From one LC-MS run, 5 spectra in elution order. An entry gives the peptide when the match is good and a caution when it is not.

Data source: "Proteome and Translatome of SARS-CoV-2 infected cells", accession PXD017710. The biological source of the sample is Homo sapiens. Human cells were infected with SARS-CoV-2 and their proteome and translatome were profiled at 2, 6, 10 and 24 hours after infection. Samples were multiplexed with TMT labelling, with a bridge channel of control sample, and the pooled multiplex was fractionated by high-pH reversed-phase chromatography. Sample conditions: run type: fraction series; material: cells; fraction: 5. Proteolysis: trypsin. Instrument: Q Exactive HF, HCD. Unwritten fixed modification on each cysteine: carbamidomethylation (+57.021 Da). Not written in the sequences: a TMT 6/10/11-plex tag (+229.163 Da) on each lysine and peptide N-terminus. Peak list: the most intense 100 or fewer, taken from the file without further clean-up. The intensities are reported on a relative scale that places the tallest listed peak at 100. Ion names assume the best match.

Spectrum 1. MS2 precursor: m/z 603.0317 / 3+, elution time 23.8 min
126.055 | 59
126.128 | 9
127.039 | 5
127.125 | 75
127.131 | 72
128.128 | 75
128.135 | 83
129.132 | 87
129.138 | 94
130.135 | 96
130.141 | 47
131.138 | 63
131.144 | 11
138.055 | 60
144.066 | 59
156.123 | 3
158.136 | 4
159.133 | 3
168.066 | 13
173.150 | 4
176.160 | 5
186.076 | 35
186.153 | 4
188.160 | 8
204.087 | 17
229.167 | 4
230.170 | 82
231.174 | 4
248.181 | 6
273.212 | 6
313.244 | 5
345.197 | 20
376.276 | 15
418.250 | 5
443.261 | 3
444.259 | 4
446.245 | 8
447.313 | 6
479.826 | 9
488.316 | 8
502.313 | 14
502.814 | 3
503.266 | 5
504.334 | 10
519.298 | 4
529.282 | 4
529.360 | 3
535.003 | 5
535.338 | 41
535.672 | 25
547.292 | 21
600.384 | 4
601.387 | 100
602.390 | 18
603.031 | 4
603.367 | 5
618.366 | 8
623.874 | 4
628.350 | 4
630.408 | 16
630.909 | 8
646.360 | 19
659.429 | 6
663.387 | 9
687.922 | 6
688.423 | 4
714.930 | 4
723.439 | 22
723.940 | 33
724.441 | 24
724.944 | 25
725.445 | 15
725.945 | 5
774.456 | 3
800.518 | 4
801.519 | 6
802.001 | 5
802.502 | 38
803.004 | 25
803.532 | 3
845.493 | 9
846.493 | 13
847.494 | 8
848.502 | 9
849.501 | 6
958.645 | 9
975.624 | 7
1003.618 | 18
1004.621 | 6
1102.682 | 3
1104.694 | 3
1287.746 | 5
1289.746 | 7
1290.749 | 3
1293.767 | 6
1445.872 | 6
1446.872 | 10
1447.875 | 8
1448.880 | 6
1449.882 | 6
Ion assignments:
mz,ion
601.387,y4
130.135,reporter ion
129.138,reporter ion
129.132,reporter ion
128.135,reporter ion
230.170,whole tag
128.128,reporter ion
127.125,reporter ion
127.131,reporter ion
131.138,reporter ion
138.055,HexNAc fragment oxonium
144.066,HexNAc fragment oxonium
130.141,reporter ion
535.338,Y0+++
802.502,Y0++
186.076,HexNAc-H2O oxonium
803.004,Y0++ M+1
535.672,Y0+++ M+1
547.292,b3
345.197,b1
646.360,b4
602.390,y4 M+1
1003.618,b5
204.087,HexNAc oxonium
630.408,y8++
376.276,y1
502.313,b5++
168.066,HexNAc-2H2O oxonium
131.144,reporter ion
504.334,y3
958.645,y5
126.128,reporter ion
479.826,y5++
446.245,b2
630.909,y8++ M+1
618.366,a4
975.624,a5
1004.621,b5 M+1
447.313,y2
659.429,internal-TTVK
418.250,a2
603.367,precursor+++ M+1
529.282,b3-H2O
628.350,b4-H2O
603.031,precursor+++
519.298,a3
231.174,whole tag M+1
502.814,b5++ M+1
529.360,y6++
Leading candidate: DTTVKPGAK with O-linked sugar of composition HexNAc1 (+203.079 Da); the site is not settled
Conf.: fairly high

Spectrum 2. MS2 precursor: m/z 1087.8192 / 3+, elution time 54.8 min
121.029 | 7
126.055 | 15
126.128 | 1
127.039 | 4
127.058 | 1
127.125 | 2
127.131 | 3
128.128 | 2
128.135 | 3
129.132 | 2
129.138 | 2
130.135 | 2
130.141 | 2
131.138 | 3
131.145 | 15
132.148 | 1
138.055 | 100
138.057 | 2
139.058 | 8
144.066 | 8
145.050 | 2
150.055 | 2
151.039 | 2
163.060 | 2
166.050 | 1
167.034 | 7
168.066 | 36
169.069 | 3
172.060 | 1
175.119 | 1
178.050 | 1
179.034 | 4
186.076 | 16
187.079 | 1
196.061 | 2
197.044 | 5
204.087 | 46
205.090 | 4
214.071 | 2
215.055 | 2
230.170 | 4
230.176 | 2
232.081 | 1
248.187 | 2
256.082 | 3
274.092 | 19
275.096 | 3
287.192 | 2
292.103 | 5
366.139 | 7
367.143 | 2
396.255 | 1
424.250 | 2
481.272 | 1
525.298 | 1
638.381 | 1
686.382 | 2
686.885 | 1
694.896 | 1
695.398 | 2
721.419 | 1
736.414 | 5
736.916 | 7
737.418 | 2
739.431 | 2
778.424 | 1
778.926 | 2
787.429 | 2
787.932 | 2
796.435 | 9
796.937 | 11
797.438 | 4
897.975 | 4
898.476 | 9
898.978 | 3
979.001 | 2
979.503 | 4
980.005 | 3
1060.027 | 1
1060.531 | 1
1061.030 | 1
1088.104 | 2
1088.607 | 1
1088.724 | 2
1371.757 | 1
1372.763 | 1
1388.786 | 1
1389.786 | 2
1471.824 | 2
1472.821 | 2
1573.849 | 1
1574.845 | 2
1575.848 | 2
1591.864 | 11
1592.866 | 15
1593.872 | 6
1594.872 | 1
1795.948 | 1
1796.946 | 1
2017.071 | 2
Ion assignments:
mz,ion
138.055,HexNAc fragment oxonium
204.087,HexNAc oxonium
168.066,HexNAc-2H2O oxonium
274.092,NeuAc-H2O oxonium
186.076,HexNAc-H2O oxonium
131.145,reporter ion
1592.866,Y1 M+1
796.937,Y1++ M+1
1591.864,Y1
796.435,Y1++
139.058,HexNAc fragment oxonium M+1
144.066,HexNAc fragment oxonium
366.139,HexHexNAc oxonium
1593.872,Y1 M+2
292.103,NeuAc oxonium
979.503,Y3++ M+1
205.090,HexNAc oxonium M+1
897.975,Y2++
797.438,Y1++ M+2
230.170,whole tag
275.096,NeuAc-H2O oxonium M+1
169.069,HexNAc-2H2O oxonium M+1
131.138,reporter ion
128.135,reporter ion
127.131,reporter ion
980.005,Y3++ M+2
129.132,reporter ion
129.138,reporter ion
128.128,reporter ion
127.125,reporter ion
979.001,Y3++
130.135,reporter ion
287.192,b1
424.250,b2
130.141,reporter ion
739.431,b5
367.143,HexHexNAc oxonium M+1
187.079,HexNAc-H2O oxonium M+1
175.119,y1
396.255,a2
1594.872,Y1 M+3
1388.786,Y0
638.381,b4
1060.531,Y4++ M+1
1061.030,Y4++ M+2
126.128,reporter ion
1060.027,Y4++
694.896,Y0++
132.148,reporter ion M+1
Leading candidate: GHTLTLN[Glycan:HexNAc3Hex6NeuAc1]FTR
Conf.: fairly high

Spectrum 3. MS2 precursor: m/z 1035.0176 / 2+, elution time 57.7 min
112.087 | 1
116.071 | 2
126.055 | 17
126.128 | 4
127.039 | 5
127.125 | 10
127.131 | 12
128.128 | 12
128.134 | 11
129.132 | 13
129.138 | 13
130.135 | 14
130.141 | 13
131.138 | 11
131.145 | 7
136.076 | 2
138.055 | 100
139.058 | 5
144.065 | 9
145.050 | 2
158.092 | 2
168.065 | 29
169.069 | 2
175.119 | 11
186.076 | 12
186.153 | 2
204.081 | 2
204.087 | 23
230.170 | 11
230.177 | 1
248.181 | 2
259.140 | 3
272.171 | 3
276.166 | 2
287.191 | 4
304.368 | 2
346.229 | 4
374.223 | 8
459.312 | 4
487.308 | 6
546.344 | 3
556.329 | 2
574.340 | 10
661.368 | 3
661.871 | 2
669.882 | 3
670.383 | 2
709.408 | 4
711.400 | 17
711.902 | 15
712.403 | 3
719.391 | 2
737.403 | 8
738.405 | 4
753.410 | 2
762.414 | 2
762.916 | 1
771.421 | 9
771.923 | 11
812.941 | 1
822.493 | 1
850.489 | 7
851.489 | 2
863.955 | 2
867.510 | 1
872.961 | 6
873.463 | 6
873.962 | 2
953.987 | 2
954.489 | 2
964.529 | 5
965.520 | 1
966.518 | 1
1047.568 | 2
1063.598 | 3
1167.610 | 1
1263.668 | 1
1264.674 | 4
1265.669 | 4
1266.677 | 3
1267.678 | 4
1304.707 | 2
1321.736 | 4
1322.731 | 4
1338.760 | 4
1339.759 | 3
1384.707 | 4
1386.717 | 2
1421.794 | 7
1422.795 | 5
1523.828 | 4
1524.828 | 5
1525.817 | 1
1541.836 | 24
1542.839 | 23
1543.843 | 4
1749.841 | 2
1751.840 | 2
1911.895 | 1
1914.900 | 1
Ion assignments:
mz,ion
138.055,HexNAc fragment oxonium
168.065,HexNAc-2H2O oxonium
1541.836,Y1
204.087,HexNAc oxonium
1542.839,Y1 M+1
130.135,reporter ion
130.141,reporter ion
129.138,reporter ion
129.132,reporter ion
186.076,HexNAc-H2O oxonium
127.131,reporter ion
128.128,reporter ion
771.923,Y1++ M+1
128.134,reporter ion
230.170,whole tag
175.119,y1
131.138,reporter ion
127.125,reporter ion
574.340,b4
771.421,Y1++
144.065,HexNAc fragment oxonium
737.403,b5
374.223,b2
850.489,b6
131.145,reporter ion
872.961,Y2++
873.463,Y2++ M+1
487.308,b3
964.529,b7
139.058,HexNAc fragment oxonium M+1
709.408,a5
287.191,b1
1543.843,Y1 M+2
346.229,a2
738.405,b5 M+1
459.312,a3
1338.760,Y0
126.128,reporter ion
1339.759,Y0 M+1
669.882,Y0++
259.140,y2-NH3
1063.598,b8
546.344,a4
169.069,HexNAc-2H2O oxonium M+1
719.391,b5-H2O
851.489,b6 M+1
556.329,b4-H2O
136.076,imm. Y
873.962,Y2++ M+2
670.383,Y0++ M+1
276.166,y2
158.092,y1-NH3
954.489,Y3++ M+1
953.987,Y3++
112.087,imm. R-NH3
822.493,a6
Leading candidate: GSLSYLN[Glycan:HexNAc2Hex2]VTR
Conf.: fairly high

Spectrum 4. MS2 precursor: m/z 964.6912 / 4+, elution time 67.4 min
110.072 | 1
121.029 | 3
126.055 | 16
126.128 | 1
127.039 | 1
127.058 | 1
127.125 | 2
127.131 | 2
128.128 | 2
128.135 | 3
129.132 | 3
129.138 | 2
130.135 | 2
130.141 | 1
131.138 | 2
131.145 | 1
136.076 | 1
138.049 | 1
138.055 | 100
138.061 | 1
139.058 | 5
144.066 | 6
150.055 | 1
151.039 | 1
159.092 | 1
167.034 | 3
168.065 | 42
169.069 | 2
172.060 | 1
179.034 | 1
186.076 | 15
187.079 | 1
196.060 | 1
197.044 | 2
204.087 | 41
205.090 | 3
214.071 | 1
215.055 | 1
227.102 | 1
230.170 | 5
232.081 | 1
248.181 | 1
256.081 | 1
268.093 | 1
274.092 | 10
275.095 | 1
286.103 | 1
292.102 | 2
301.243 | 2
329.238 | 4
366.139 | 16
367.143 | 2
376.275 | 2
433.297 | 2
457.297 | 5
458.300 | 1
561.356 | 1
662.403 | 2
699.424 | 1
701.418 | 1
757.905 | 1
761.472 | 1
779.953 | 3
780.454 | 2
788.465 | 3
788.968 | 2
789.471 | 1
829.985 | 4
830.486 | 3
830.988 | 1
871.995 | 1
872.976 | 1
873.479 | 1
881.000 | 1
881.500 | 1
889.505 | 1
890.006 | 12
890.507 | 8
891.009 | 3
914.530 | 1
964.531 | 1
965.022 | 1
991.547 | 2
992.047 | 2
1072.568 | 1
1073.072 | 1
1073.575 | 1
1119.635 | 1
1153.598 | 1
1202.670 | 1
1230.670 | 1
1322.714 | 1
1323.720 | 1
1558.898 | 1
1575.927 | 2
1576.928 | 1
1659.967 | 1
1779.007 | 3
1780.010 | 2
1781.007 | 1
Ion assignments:
mz,ion
138.055,HexNAc fragment oxonium
168.065,HexNAc-2H2O oxonium
204.087,HexNAc oxonium
366.139,HexHexNAc oxonium
186.076,HexNAc-H2O oxonium
890.006,Y1++
274.092,NeuAc-H2O oxonium
890.507,Y1++ M+1
144.066,HexNAc fragment oxonium
139.058,HexNAc fragment oxonium M+1
457.297,b2
230.170,whole tag
329.238,b1
1779.007,Y1
205.090,HexNAc oxonium M+1
891.009,Y1++ M+2
788.465,Y0++
128.135,reporter ion
129.132,reporter ion
169.069,HexNAc-2H2O oxonium M+1
1780.010,Y1 M+1
433.297,y2
662.403,y4
127.131,reporter ion
991.547,Y2++
292.102,NeuAc oxonium
788.968,Y0++ M+1
1575.927,Y0
131.138,reporter ion
129.138,reporter ion
130.135,reporter ion
128.128,reporter ion
367.143,HexHexNAc oxonium M+1
992.047,Y2++ M+1
301.243,a1
376.275,y1
127.125,reporter ion
131.145,reporter ion
130.141,reporter ion
1576.928,Y0 M+1
561.356,y3
1072.568,Y3++
1073.072,Y3++ M+1
126.128,reporter ion
1781.007,Y1 M+2
275.095,NeuAc-H2O oxonium M+1
458.300,b2 M+1
187.079,HexNAc-H2O oxonium M+1
789.471,Y0++ M+2
1073.575,Y3++ M+2
Leading candidate: VQPFN[Glycan:HexNAc5Hex6NeuAc1]VTQGK via the M+1 peak
Conf.: fairly high

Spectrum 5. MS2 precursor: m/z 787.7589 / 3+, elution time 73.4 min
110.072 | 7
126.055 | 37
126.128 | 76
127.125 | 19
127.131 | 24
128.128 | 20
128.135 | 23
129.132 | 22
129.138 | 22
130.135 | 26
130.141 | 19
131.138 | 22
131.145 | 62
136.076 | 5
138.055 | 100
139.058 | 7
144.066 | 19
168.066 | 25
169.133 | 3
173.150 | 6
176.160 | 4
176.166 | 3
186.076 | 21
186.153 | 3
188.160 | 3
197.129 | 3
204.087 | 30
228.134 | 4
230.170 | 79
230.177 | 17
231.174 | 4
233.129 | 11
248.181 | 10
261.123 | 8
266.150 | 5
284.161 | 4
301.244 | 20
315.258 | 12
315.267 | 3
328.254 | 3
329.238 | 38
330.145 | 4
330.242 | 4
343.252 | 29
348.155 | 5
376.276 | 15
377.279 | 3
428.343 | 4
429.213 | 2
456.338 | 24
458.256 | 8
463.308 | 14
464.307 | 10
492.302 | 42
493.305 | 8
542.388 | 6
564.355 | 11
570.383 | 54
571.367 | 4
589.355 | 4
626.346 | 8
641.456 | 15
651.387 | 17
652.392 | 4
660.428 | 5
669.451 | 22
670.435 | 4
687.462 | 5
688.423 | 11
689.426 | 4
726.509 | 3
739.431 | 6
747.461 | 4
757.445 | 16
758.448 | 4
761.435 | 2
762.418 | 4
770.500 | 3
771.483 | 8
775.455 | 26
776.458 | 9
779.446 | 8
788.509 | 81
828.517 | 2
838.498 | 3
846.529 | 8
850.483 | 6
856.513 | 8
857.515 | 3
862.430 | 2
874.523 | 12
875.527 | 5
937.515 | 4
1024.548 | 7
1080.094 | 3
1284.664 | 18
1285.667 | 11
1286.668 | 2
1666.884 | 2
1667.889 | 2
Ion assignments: no ion series assigned
Leading candidate: no confident match